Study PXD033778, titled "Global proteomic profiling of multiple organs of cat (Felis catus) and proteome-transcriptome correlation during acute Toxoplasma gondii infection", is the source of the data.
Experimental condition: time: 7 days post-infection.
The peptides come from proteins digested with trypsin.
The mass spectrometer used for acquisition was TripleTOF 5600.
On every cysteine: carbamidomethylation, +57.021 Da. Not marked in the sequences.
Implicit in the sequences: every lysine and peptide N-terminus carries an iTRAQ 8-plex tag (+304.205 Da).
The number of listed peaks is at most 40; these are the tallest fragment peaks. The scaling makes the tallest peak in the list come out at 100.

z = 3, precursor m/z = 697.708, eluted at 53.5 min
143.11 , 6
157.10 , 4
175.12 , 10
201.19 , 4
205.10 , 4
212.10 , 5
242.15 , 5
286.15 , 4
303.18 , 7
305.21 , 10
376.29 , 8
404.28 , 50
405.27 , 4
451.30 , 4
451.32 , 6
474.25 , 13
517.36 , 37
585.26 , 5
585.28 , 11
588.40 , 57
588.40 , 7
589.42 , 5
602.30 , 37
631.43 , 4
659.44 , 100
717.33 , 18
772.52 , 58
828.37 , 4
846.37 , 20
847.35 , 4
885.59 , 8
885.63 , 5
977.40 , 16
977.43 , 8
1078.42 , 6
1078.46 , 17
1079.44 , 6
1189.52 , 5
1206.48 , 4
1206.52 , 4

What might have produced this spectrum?
VIAALLQTMEDQGNQR, high

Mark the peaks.
175.12 -> y1 | 303.18 -> y2 | 474.25 -> y4 | 602.30 -> y5 | 717.33 -> y6 | 846.37 -> y7 | 977.40 -> y8 | 1078.46 -> y9 | 1206.52 -> y10 | 404.28 -> b1 | 517.36 -> b2 | 588.40 -> b3 | 659.44 -> b4 | 772.52 -> b5 | 885.59 -> b6 | 286.15 -> y2-NH3 | 585.28 -> y5-NH3 | 828.37 -> y7-H2O | 376.29 -> a1 | 242.15 -> internal-LQ | 305.21 -> intact tag

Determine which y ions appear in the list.
y1, y2, y4, y5, y6, y7, y8, y9 and y10.

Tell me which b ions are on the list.
b1, b2, b3, b4, b5 and b6.

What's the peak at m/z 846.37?
It is y7 at m/z 846.37: the last 7 residues (EDQGNQR), charge 1+.

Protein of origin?
Importin N-terminal domain-containing protein (IPO5, A0ABI7YHW3), residues 460 to 475.